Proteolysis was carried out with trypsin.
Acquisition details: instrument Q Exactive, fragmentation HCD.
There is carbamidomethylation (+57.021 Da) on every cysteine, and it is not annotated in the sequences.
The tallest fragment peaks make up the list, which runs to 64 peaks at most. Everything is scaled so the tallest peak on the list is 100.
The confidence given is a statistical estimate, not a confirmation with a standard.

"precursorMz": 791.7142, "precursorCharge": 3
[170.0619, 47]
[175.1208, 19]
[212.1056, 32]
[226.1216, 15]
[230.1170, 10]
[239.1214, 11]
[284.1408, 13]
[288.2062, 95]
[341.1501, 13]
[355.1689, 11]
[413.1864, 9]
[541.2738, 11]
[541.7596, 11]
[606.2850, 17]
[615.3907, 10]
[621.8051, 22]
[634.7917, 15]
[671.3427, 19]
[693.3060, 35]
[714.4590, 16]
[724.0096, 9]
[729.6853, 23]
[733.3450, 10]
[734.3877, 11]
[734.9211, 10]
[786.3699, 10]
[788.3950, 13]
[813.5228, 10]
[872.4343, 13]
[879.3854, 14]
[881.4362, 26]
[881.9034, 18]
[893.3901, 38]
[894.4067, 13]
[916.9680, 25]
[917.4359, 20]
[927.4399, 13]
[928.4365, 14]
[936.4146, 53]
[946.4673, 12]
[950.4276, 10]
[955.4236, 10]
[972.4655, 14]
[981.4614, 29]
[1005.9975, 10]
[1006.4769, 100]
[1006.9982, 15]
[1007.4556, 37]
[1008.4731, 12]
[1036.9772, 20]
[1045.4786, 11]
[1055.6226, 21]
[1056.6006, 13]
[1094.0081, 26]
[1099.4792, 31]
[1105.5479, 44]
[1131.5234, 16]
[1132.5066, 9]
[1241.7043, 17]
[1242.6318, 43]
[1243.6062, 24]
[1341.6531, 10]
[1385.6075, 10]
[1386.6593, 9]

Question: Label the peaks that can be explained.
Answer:
175.1208	y1+ +R
288.2062	y2+ +I
733.3450	y6+
893.3901	y7+ +C
1006.4769	y8+ +L
1105.5479	y9+ +V
621.8051	y10++ +H
1341.6531	y11+ +V
671.3427	y11++
788.3950	y13++ +YA
881.4362	y15++ +GE
981.4614	y17++ +EA
1045.4786	y18++ +Q
1094.0081	y19++ +P
729.6853	y19+++
284.1408	b2+ +WP
1131.5234	b10+
634.7917	b11++ +H
872.4343	y15-H2O++
972.4655	y17-H2O++
1036.9772	y18-NH3++

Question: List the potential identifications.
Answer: WPQEAGEYAVHVLCNSEDIR - 0.99